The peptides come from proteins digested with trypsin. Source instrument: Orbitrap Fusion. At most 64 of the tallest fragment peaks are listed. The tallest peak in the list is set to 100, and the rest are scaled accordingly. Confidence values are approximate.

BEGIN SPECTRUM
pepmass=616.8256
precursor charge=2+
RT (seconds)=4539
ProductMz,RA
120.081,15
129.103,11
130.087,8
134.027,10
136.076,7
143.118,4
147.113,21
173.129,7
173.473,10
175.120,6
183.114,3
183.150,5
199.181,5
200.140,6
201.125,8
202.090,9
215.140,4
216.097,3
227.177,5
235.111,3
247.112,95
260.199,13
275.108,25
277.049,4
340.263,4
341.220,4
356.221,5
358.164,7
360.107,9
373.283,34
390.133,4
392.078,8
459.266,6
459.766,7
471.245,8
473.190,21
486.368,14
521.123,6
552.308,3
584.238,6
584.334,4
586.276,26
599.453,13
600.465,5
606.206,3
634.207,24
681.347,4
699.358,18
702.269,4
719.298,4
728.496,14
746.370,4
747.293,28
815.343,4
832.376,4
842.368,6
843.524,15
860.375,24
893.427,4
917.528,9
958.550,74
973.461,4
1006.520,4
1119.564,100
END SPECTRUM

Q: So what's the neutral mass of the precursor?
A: Computed: 1231.637 Da. Method: (m/z − 1.00728) × 2.

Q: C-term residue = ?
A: K = lysine.

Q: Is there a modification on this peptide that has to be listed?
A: Yes, namely carboxymethylation on C2.

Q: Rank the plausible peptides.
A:
- IC[+58.0055]DDELILIK (confidence 99%)

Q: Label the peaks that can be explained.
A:
mz,ion
129.103,y1-H2O
130.087,y1-NH3
147.113,y1
199.181,internal LI-CO
227.177,internal LI
247.112,a2
260.199,y2
275.108,b2
277.049,internal C[+58.0055]D
340.263,internal LIL
356.221,internal ELI
358.164,internal DEL
360.107,internal DDE
373.283,y3
390.133,b3
392.078,internal C[+58.0055]DD
471.245,internal DELI
473.190,internal DDEL
486.368,y4
521.123,internal C[+58.0055]DDE
599.453,y5
634.207,b5
719.298,a6
728.496,y6
747.293,b6
832.376,a7
842.368,b7-H2O
843.524,y7
860.375,b7
958.550,y8
973.461,b8
1119.564,y9

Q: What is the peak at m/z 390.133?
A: It is b3 at m/z 390.133: the first 3 residues (ICD), charge 1+.

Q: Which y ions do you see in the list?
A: y1, y2, y3, y4, y5, y6, y7, y8 and y9.

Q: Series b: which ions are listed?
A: b2, b3, b5, b6, b7 and b8.

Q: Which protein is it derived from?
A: T-complex protein 1 subunit alpha (Tcp1, P11983), residues 356 to 365; number of other genes with the same peptide: 1.